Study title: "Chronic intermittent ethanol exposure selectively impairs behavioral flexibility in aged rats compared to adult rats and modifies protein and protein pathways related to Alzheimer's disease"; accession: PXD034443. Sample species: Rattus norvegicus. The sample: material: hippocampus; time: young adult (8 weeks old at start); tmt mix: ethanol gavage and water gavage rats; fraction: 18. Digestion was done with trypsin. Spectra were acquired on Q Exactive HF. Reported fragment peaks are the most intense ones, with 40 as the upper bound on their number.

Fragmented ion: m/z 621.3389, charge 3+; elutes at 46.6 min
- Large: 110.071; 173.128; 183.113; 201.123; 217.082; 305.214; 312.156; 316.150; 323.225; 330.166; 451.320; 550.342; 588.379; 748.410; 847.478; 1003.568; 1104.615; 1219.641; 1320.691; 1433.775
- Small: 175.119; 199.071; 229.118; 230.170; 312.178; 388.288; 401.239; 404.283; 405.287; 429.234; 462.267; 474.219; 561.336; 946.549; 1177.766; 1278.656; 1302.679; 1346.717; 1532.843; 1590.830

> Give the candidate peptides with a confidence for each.
1. LSEVITDTGVVC(+57.02)HK(+304.21) (0.99)

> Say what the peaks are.
  748.410 y3
  1320.691 y9
  847.478 y4
  451.320 y1
  588.379 y2
  312.156 b3-H2O
  1104.615 y7
  1433.775 y10
  183.113 b2-H2O
  201.123 b2
  217.082 int(SE)
  1003.568 y6
  1219.641 y8
  110.071 imm(H)
  330.166 b3
  316.150 int(SEV)
  305.214 cleaved tag
  173.128 a2
  429.234 b4
  946.549 y5
  1532.843 y11
  199.071 int(SE-H2O)
  1302.679 y9-H2O
  401.239 a4
  229.118 int(EV)

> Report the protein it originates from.
Ras GTPase-activating protein 3 (Rasa3, Q9QYJ2), residues 133 to 146.

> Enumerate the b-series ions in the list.
b2, b3 and b4.